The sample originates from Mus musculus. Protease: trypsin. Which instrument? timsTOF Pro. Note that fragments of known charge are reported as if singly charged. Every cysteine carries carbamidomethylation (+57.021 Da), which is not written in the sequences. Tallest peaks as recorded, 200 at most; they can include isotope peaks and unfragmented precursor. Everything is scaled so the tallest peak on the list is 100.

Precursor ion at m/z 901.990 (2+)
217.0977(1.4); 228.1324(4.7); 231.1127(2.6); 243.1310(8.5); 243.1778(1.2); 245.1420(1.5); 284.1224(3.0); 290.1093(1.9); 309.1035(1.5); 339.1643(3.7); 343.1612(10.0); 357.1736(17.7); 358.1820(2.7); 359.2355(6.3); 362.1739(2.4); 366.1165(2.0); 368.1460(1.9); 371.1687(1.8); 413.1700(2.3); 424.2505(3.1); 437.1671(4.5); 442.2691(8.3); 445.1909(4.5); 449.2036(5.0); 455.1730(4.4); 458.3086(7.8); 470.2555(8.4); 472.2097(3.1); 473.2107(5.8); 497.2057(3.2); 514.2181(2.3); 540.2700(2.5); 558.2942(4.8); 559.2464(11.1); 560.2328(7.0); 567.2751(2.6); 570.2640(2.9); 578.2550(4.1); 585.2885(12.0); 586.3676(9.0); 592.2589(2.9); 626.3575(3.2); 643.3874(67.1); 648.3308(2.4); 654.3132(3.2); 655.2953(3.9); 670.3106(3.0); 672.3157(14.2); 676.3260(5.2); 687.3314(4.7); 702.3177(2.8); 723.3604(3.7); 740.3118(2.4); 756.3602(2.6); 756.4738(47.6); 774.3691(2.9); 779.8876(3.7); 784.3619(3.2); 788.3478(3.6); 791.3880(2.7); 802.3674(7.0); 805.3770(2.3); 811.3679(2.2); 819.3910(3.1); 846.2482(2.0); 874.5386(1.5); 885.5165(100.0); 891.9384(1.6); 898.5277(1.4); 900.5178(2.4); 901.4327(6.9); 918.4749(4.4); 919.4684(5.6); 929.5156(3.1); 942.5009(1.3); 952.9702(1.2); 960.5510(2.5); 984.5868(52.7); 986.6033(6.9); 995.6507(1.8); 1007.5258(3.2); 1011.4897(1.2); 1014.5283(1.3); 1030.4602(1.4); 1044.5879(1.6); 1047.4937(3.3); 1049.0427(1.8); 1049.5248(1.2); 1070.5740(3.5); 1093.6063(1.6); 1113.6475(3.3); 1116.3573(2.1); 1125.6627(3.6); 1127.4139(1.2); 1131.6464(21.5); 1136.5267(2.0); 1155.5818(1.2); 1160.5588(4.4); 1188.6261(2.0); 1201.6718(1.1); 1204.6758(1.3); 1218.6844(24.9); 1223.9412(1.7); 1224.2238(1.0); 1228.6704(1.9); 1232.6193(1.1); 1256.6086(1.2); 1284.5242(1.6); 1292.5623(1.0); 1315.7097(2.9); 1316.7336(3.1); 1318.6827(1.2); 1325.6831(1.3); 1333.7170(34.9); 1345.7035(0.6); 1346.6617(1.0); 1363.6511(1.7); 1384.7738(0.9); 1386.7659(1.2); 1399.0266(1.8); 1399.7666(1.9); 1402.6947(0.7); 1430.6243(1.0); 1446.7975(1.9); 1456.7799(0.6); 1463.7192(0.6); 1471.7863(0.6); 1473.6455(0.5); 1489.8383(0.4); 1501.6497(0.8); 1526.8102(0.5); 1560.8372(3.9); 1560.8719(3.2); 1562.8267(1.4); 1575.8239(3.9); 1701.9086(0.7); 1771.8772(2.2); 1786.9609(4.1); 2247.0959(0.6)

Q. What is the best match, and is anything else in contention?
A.
1. LENIDSFVELGQVALR, 0.99

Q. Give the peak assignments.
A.
internal NI	228.1324
b2	243.1310
b3-H2O	339.1643
internal NID	343.1612
b3	357.1736
y3	359.2355
a4	442.2691
internal DSFV	449.2036
y4	458.3086
b4	470.2555
b5-H2O	567.2751
b5	585.2885
y5	586.3676
y6-NH3	626.3575
y6	643.3874
b6-H2O	654.3132
b6-NH3	655.2953
b6	672.3157
y7	756.4738
a7	791.3880
b7-NH3	802.3674
b7	819.3910
y8	885.5165
b8	918.4749
y9	984.5868
b9-NH3	1030.4602
b9	1047.4937
y10-H2O	1113.6475
y10	1131.6464
y11-NH3	1201.6718
y11	1218.6844
y12-H2O	1315.7097
y12	1333.7170
y13	1446.7975
y14	1560.8372

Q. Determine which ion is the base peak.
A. m/z 885.5165 corresponds to y8, i.e. the last 8 residues (ELGQVALR), charge 1+.

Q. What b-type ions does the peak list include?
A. b2, b3, b4, b5, b6, b7, b8 and b9.